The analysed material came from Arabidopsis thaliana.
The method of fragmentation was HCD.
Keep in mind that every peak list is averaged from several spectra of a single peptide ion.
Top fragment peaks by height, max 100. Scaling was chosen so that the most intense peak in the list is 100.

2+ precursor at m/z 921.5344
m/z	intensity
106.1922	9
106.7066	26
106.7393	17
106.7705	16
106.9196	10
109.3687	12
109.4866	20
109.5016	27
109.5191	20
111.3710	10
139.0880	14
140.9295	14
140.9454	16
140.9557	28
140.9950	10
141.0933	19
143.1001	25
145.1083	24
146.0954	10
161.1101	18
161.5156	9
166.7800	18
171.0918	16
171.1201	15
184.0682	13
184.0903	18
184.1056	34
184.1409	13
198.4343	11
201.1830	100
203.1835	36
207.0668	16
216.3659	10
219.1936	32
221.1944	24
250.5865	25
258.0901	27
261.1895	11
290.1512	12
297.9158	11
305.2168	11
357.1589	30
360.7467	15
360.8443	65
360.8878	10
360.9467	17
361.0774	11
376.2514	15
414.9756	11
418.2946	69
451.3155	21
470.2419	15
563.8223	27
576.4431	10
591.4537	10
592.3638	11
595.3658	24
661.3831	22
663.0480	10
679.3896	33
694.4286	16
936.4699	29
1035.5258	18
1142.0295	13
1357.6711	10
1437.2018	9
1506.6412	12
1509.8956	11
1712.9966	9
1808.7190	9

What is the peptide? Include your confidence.
(+304.21)-LSSSPC(+57.02)VLVSGK(+304.21)
Confidence: 99%

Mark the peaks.
b1 = 418.2946, y1 = 451.3155, b3 = 592.3638, y3 = 595.3658, b4-H2O = 661.3831, b4 = 679.3896, y4 = 694.4286, b6 = 936.4699, b7 = 1035.5258